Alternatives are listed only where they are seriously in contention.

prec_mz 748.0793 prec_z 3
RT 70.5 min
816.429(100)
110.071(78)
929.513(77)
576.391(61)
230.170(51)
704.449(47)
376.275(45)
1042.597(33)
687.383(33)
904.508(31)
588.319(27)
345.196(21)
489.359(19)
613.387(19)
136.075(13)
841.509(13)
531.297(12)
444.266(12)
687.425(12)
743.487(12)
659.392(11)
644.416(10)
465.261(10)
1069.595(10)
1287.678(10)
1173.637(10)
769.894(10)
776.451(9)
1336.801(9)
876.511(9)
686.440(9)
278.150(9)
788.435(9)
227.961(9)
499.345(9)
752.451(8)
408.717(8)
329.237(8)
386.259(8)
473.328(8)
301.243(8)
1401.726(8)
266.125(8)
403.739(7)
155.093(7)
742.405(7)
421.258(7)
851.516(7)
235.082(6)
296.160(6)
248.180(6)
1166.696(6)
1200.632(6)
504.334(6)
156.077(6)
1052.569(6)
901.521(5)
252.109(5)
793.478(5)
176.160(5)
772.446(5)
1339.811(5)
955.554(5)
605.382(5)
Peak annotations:
376.275 y1
489.359 y2
576.391 y3
704.449 y4
841.509 y5
421.258 y5 2+
955.554 y6
1069.595 y7
1200.632 y8
345.196 b1
444.266 b2
531.297 b3
588.319 b4
687.383 b5
816.429 b6
929.513 b7
1042.597 b8
1173.637 b9
1287.678 b10
1401.726 b11
769.894 b12 2+
686.440 y4-H2O
687.425 y4-NH3
1052.569 y7-NH3
659.392 a5
788.435 a6
901.521 a7
742.405 precursor-NH3 3+
252.109 int. NH
266.125 int. HQ
110.071 imm(H)
230.170 intact tag
Call: (+229.16)-DVSGVELLMNNHQSLK(+229.16) [0.99]
Modifications: a TMT 6/10/11-plex tag on the N-terminus and a TMT 6/10/11-plex tag on K16; Calculated monoisotopic mass: 2241.2193 Da; Error: -1.4 ppm; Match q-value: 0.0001; Stretches of unproven order: none

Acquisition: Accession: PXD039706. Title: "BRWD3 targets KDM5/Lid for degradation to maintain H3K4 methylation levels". Species of origin: Drosophila melanogaster. Sample details: material: embryos; time: 18-24 h after egg laying; extract: anti-HA immunoprecipitation; mixed conditions: BRWD3-HA IP and Oregon-R control IP, 3 replicates each. Digestion of the proteins employed trypsin. Setup: Orbitrap Fusion, HCD.